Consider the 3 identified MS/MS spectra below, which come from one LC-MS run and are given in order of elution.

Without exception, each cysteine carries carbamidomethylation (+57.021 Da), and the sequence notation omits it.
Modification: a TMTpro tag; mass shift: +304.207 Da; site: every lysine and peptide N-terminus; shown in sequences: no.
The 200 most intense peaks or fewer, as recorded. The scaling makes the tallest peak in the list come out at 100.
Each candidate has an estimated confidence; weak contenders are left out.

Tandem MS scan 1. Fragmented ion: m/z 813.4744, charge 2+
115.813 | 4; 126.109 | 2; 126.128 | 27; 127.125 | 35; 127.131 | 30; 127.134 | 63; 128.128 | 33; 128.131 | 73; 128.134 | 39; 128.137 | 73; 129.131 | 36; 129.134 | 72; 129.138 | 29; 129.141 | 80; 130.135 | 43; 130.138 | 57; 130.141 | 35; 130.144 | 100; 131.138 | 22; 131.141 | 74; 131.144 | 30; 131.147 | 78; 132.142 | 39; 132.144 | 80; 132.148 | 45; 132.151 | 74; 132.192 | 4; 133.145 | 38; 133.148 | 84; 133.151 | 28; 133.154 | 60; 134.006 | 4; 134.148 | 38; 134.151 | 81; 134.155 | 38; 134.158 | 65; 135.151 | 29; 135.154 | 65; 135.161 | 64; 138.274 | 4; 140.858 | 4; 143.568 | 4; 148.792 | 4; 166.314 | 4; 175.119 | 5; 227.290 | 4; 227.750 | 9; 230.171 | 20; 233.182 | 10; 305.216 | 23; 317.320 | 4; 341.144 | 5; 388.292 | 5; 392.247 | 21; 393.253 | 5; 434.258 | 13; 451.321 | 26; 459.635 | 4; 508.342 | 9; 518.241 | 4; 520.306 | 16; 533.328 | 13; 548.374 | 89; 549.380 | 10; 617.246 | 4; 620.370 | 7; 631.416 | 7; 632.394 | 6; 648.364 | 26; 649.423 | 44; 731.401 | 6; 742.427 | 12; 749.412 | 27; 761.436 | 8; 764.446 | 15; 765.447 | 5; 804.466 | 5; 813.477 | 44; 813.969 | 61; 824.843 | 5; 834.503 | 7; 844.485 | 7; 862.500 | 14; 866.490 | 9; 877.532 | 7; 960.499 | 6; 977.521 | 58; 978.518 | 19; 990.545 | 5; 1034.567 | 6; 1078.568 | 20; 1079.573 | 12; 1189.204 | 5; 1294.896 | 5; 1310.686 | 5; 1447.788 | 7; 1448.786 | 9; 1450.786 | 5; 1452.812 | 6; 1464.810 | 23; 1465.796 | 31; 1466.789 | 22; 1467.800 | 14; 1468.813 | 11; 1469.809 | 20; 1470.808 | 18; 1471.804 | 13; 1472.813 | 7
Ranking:
1. SQQTLDTPK: 99%
Explained intensity: 84%; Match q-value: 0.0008
Peak identities: 451.321 y1, 548.374 y2, 649.423 y3, 764.446 y4, 877.532 y5, 392.247 b1, 520.306 b2, 648.364 b3, 749.412 b4, 862.500 b5, 977.521 b6, 1078.568 b7, 631.416 y3-18, 632.394 y3-17, 731.401 b4-18, 844.485 b5-18, 960.499 b6-17, 620.370 a3, 834.503 a5, 804.466 p-18(2+), 813.477 p(2+), 305.216 whole tag, 126.128 tag reporter, 127.125 tag reporter, 127.131 tag reporter, 127.134 tag reporter, 128.128 tag reporter, 128.131 tag reporter, 128.134 tag reporter, 128.137 tag reporter, 129.131 tag reporter, 129.134 tag reporter, 129.138 tag reporter, 129.141 tag reporter, 130.135 tag reporter, 130.138 tag reporter, 130.141 tag reporter, 130.144 tag reporter, 131.138 tag reporter, 131.141 tag reporter, 131.144 tag reporter, 131.147 tag reporter, 132.142 tag reporter, 132.144 tag reporter, 132.148 tag reporter, 132.151 tag reporter, 133.145 tag reporter, 133.148 tag reporter, 133.151 tag reporter, 133.154 tag reporter, 134.148 tag reporter, 134.151 tag reporter, 134.155 tag reporter, 134.158 tag reporter, 135.151 tag reporter, 135.154 tag reporter, 135.161 tag reporter, 393.253 b1 M+1, 549.380 y2 M+1, 765.447 y4 M+1, 978.518 b6 M+1, 1079.573 b7 M+1

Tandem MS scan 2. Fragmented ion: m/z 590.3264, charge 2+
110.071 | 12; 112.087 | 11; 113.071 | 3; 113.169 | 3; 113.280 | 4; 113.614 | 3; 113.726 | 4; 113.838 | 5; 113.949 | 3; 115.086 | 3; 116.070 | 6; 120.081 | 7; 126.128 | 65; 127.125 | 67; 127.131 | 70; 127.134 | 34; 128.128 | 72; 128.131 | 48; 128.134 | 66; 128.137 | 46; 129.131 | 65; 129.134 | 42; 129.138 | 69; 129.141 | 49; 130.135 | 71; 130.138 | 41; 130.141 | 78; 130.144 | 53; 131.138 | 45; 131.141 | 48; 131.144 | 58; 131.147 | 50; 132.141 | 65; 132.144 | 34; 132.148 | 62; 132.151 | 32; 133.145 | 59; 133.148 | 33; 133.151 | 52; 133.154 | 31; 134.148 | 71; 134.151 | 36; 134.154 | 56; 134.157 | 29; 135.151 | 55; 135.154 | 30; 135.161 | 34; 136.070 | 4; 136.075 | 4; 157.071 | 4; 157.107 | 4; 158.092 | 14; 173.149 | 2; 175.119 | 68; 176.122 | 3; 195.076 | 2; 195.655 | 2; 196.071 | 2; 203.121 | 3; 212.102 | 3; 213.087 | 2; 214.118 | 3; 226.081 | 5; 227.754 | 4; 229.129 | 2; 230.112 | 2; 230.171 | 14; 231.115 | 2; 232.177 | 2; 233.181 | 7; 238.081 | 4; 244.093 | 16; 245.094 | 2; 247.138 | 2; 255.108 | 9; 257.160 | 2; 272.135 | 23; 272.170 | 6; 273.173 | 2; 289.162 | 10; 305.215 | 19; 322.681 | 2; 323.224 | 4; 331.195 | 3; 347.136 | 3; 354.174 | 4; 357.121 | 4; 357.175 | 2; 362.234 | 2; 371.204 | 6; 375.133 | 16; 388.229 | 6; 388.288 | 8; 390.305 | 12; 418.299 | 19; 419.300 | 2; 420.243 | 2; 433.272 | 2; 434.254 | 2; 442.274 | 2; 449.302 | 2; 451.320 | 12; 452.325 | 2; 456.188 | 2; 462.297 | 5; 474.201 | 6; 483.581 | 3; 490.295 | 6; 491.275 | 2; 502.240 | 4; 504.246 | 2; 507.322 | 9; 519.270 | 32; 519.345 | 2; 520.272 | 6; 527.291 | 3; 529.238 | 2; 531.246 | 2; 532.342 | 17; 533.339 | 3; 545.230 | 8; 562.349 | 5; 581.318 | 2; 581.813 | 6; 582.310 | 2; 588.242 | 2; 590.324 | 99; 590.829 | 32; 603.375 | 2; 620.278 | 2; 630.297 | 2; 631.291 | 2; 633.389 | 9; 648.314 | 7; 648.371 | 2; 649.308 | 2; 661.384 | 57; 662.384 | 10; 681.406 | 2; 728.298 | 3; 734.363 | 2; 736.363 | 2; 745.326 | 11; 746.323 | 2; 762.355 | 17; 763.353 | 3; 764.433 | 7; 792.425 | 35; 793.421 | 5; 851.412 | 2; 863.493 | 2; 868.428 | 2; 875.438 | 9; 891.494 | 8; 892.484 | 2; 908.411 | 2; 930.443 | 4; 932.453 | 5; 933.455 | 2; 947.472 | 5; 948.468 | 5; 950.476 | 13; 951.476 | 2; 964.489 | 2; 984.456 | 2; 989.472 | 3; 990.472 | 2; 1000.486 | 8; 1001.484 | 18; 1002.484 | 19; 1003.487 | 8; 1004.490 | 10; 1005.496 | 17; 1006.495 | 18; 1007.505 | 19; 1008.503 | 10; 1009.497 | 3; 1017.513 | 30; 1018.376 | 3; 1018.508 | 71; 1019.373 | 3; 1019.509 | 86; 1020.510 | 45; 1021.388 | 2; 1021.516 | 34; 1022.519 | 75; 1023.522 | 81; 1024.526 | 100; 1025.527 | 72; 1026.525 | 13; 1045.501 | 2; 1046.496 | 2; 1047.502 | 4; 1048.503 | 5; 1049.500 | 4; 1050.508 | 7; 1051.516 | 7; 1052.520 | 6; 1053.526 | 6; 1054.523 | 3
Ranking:
1. INEMVNR: 99%
Explained intensity: 68%; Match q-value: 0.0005
Peak identities: 175.119 y1, 289.162 y2, 388.229 y3, 519.270 y4, 648.314 y5, 762.355 y6, 418.299 b1, 532.342 b2, 661.384 b3, 792.425 b4, 891.494 b5, 157.107 y1-18, 158.092 y1-17, 272.135 y2-17, 371.204 y3-17, 502.240 y4-17, 630.297 y5-18, 631.291 y5-17, 745.326 y6-17, 390.305 a1, 633.389 a3, 764.433 a4, 863.493 a5, 581.318 p-18(2+), 581.813 p-17(2+), 590.324 p(2+), 357.121 internal-NEM-18, 375.133 internal-NEM, 474.201 internal-NEMV, 112.087 imm R-17, 305.215 whole tag, 126.128 tag reporter, 127.125 tag reporter, 127.131 tag reporter, 127.134 tag reporter, 128.128 tag reporter, 128.131 tag reporter, 128.134 tag reporter, 128.137 tag reporter, 129.131 tag reporter, 129.134 tag reporter, 129.138 tag reporter, 129.141 tag reporter, 130.135 tag reporter, 130.138 tag reporter, 130.141 tag reporter, 130.144 tag reporter, 131.138 tag reporter, 131.141 tag reporter, 131.144 tag reporter, 131.147 tag reporter, 132.141 tag reporter, 132.144 tag reporter, 132.148 tag reporter, 132.151 tag reporter, 133.145 tag reporter, 133.148 tag reporter, 133.151 tag reporter, 133.154 tag reporter, 134.148 tag reporter, 134.151 tag reporter, 134.154 tag reporter, 134.157 tag reporter, 135.151 tag reporter, 135.154 tag reporter, 135.161 tag reporter, 176.122 y1 M+1, 419.300 b1 M+1, 520.272 y4 M+1, 582.310 p-17(2+) M+1, 590.829 p(2+) M+1, 662.384 b3 M+1, 746.323 y6-17 M+1, 763.353 y6 M+1, 793.421 b4 M+1

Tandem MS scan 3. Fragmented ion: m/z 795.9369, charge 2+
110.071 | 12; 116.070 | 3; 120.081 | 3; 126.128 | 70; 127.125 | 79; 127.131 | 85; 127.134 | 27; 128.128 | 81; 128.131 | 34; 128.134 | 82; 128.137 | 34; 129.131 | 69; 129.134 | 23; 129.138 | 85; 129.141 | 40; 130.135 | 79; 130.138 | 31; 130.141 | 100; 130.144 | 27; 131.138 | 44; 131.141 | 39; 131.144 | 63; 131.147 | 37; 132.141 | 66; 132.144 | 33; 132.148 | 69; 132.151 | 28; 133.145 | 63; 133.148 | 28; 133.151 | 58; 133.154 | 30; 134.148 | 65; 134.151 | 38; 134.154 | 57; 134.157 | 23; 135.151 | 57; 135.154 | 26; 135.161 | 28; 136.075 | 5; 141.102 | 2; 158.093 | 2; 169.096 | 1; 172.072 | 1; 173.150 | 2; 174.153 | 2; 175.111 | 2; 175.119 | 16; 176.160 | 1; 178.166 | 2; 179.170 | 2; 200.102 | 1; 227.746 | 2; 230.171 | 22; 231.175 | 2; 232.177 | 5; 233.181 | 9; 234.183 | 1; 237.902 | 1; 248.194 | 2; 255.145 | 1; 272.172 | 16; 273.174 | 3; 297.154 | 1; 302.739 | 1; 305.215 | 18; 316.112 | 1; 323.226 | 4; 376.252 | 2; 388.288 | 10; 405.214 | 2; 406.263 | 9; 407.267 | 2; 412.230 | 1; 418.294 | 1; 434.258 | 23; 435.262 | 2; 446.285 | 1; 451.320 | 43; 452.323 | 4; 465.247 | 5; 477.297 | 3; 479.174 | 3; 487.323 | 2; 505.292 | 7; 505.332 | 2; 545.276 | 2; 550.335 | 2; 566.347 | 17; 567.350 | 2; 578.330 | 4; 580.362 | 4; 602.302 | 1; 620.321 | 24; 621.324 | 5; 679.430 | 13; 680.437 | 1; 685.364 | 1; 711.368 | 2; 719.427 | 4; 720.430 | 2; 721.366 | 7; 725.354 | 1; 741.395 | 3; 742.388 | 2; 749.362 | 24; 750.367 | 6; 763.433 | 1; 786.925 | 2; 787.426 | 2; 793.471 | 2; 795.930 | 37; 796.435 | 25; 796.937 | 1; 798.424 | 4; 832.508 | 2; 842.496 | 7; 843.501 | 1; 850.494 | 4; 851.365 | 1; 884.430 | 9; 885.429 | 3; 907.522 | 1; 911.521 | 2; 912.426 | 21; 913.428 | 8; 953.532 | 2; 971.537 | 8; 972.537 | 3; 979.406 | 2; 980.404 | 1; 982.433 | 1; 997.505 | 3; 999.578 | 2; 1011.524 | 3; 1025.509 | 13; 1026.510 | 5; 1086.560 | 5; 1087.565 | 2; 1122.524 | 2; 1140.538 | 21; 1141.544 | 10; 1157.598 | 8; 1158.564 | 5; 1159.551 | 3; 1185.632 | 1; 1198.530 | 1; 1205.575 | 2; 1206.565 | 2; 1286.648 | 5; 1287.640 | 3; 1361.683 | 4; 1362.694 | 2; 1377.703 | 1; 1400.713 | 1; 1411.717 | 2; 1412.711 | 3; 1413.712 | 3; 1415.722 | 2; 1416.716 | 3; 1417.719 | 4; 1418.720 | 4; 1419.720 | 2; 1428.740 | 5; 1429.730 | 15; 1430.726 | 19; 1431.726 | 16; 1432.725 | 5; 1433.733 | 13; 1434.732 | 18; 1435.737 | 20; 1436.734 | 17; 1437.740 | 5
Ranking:
1. EADEYLDK: 90%
Explained intensity: 85%; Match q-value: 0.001
Peak identities: 451.320 y1, 566.347 y2, 679.430 y3, 842.496 y4, 971.537 y5, 1086.560 y6, 1157.598 y7, 434.258 b1, 505.292 b2, 620.321 b3, 749.362 b4, 912.426 b5, 1025.509 b6, 1140.538 b7, 953.532 y5-18, 1122.524 b7-18, 406.263 a1, 477.297 a2, 721.366 a4, 884.430 a5, 786.925 p-18(2+), 795.930 p(2+), 316.112 internal-ADE, 479.174 internal-ADEY, 136.075 imm Y, 305.215 whole tag, 126.128 tag reporter, 127.125 tag reporter, 127.131 tag reporter, 127.134 tag reporter, 128.128 tag reporter, 128.131 tag reporter, 128.134 tag reporter, 128.137 tag reporter, 129.131 tag reporter, 129.134 tag reporter, 129.138 tag reporter, 129.141 tag reporter, 130.135 tag reporter, 130.138 tag reporter, 130.141 tag reporter, 130.144 tag reporter, 131.138 tag reporter, 131.141 tag reporter, 131.144 tag reporter, 131.147 tag reporter, 132.141 tag reporter, 132.144 tag reporter, 132.148 tag reporter, 132.151 tag reporter, 133.145 tag reporter, 133.148 tag reporter, 133.151 tag reporter, 133.154 tag reporter, 134.148 tag reporter, 134.151 tag reporter, 134.154 tag reporter, 134.157 tag reporter, 135.151 tag reporter, 135.154 tag reporter, 135.161 tag reporter, 407.267 a1 M+1, 435.262 b1 M+1, 452.323 y1 M+1, 567.350 y2 M+1, 621.324 b3 M+1, 680.437 y3 M+1, 750.367 b4 M+1, 787.426 p-18(2+) M+1, 796.435 p(2+) M+1, 796.937 p(2+) M+2, 843.501 y4 M+1, 885.429 a5 M+1, 913.428 b5 M+1, 972.537 y5 M+1, 1026.510 b6 M+1, 1087.565 y6 M+1, 1141.544 b7 M+1

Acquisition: The biological material was derived from Homo sapiens. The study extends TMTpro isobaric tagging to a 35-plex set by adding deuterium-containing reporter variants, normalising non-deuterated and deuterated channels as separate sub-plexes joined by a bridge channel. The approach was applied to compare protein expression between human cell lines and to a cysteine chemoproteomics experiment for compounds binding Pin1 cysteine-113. Cell lysis in 8 M urea/EPPS, reduction (TCEP), alkylation (iodoacetamide), chloroform-methanol precipitation, Lys-C/trypsin digestion, TMTpro/TMTproD labelling with bridge channel, pooling, Sep-Pak desalting; Orbitrap Exploris 480 / Eclipse LC-MS/MS. Sample conditions: material: cells. Digestion was done with trypsin. Peptide fragmentation: HCD.